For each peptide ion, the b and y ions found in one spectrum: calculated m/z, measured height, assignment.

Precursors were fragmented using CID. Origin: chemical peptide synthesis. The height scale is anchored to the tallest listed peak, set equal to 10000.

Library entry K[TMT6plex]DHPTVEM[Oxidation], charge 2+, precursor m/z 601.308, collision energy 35
	1036.562 294 b7
	907.520 662 b6
	808.451 368 b5
	729.324 294 y6
	610.351 1985 b3
	592.265 10000 y5
	518.785 7354 b7++
	495.212 294 y4
	473.292 1177 b2
	454.264 735 b6++
	422.679 74 y7++
	404.729 662 b5++
	394.164 147 y3
	295.096 294 y2

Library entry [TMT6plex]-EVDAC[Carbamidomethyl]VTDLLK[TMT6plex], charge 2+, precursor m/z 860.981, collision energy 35
	1362.750 1500 y10
	1345.687 1801 b10
	1263.682 1801 y9
	1232.603 1801 b9
	1148.655 7700 y8
	1119.519 7100 b8
	1077.618 1300 y7
	1004.492 700 b7
	917.587 1200 y6
	903.444 1500 b6
	818.518 2400 y5
	804.376 1600 b5
	717.471 1000 y4
	644.345 1200 b4
	602.444 7798 y3
	574.831 1600 y8++
	573.308 10000 b3
	489.360 1400 y2
	459.297 100 y6++
	458.281 1400 b2
	376.276 2900 y1
	359.213 2000 b1

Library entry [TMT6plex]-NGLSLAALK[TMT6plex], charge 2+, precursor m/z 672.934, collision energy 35
	1001.656 3999 y8
	969.593 5400 b8
	944.634 1500 y7
	856.509 6602 b7
	831.550 10000 y6
	785.472 6802 b6
	744.518 4099 y5
	714.435 5000 b5
	631.434 8198 y4
	601.351 5400 b4
	560.397 8101 y3
	514.319 7700 b3
	489.360 5801 y2
	401.235 3701 b2
	376.276 7798 y1
	344.213 2500 b1
	316.221 800 y4++

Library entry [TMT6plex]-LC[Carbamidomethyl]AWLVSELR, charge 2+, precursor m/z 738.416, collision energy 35
	1301.713 2700 b9
	1188.628 9702 b8
	1133.577 10000 y9
	1059.586 2400 b7
	973.547 7202 y8
	972.554 9399 b6
	902.509 4299 y7
	873.485 9199 b5
	760.401 6401 b4
	716.430 4099 y6
	603.346 2700 y5
	574.322 4099 b3
	504.278 2700 y4
	503.285 3701 b2
	487.277 1500 y8++
	451.758 300 y7++
	417.246 300 y3
	343.254 3999 b1
	288.203 10000 y2

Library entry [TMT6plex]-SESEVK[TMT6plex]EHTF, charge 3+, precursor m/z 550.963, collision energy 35
	890.493 192 y5
	761.388 577 b5
	692.877 6732 b8++
	662.319 1923 b4
	624.348 10000 b7++
	603.322 577 y8++
	559.827 3653 b6++
	533.277 961 b3
	446.245 1154 b2
	404.193 769 y3
	267.134 1346 y2
	166.086 192 y1

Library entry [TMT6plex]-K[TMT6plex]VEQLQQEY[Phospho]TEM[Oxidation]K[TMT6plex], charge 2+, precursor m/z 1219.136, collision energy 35
	1914.961 3501 b11
	1850.844 2200 y12
	1785.919 600 b10
	1751.776 1200 y11
	1684.871 1400 b9
	1622.733 700 y10
	1494.675 2900 y9
	1441.842 6899 b8
	1381.591 200 y8
	1312.799 2500 b7
	1184.740 7998 b6
	1125.474 1300 y6
	1056.682 8101 b5
	1031.502 1700 b12++
	996.431 4600 y5
	957.984 5801 b11++
	943.598 7998 b4
	925.926 1500 y12++
	893.463 1300 b10++
	876.392 400 y11++
	842.939 1300 b9++
	815.539 10000 b3
	753.401 900 y4
	721.424 700 b8++
	691.299 200 y8++
	686.497 3899 b2
	652.354 600 y3
	627.270 600 y7++
	592.874 1100 b6++
	587.428 8501 b1
	563.240 200 y6++
	523.311 2300 y2
	376.276 2200 y1

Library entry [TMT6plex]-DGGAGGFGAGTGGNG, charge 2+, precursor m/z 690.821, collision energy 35
	1191.559 900 b13
	1134.538 1300 b12
	1077.516 3701 b11
	1036.444 400 y14
	979.423 200 y13
	976.469 1801 b10
	922.401 400 y12
	919.447 8398 b9
	851.364 1000 y11
	848.410 2600 b8
	794.343 700 y10
	791.389 7300 b7
	737.321 1100 y9
	644.320 10000 b6
	590.253 5098 y8
	587.299 2000 b5
	533.231 1700 y7
	530.277 3000 b4
	462.194 3401 y6
	459.240 700 b3
	405.173 600 y5
	402.219 400 b2
	345.197 700 b1
	304.125 800 y4
	247.104 300 y3

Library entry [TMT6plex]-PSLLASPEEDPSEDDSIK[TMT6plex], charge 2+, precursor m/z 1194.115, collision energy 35
	1898.870 100 b16
	1860.891 300 y15
	1811.838 900 b15
	1747.807 800 y14
	1696.812 700 b14
	1676.770 1100 y13
	1589.738 2400 y12
	1581.785 200 b13
	1492.685 200 y11
	1363.643 300 y10
	1268.657 7402 b10
	1234.600 600 y9
	1153.630 800 b9
	1119.573 10000 y8
	1024.588 500 b8
	1022.520 200 y7
	935.488 100 y6
	806.446 400 y5
	798.492 2900 b6
	711.460 2500 b5
	691.419 1300 y4
	640.423 2300 b4
	576.392 2300 y3
	527.339 1400 b3
	489.360 200 y2
	414.255 600 b2
	376.276 500 y1